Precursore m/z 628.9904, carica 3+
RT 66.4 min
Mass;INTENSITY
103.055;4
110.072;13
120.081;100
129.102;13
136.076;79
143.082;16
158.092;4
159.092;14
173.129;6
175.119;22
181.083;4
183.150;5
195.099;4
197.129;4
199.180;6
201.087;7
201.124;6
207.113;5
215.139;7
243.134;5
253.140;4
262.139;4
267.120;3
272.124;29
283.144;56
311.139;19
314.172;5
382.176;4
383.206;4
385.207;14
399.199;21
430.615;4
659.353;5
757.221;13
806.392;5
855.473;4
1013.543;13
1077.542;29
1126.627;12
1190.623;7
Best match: FYAAEIISALM[+15.9949]FLHDK
Posterior probability: 0.99
Chemical formula: C89H133N19O24S
Calculated mass: 1883.9492 Da
Precursor mass error: +0.1 ppm
Bond coverage: 8 of 15
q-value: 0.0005
From protein: Protein kinase C eta type (PRKCH, P24723)
Measured neutral mass: 1883.949 Da
Fragment ions: 262.139 is y2, 399.199 is y3, 659.353 is y5, 806.392 is y6, 1077.542 is y9, 1190.623 is y10, 311.139 is b2, 382.176 is b3, 129.102 is y1-H2O, 855.473 is y7-CH4SO, 1013.543 is y9-CH4SO, 1126.627 is y10-CH4SO, 283.144 is a2, 143.082 is int. AA, 173.129 is int. IS-CO, 201.087 is int. AE, 201.124 is int. IS, 215.139 is int. EI-CO, 243.134 is int. EI, 272.124 is int. AAE, 314.172 is int. AEI, 385.207 is int. AAEI, 110.072 is imm(H), 120.081 is imm(F), 136.076 is imm(Y)

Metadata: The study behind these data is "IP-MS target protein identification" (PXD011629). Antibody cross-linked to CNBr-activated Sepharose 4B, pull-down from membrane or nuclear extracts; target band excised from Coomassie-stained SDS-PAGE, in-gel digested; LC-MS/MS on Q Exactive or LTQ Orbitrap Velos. Conditions of this sample: material: SDS-PAGE gel band of immunoprecipitate; treatment: immunoprecipitation with monoclonal antibody; extract: antibody pull-down, in-gel digest. The protease used was trypsin. Fragment ions were generated by HCD.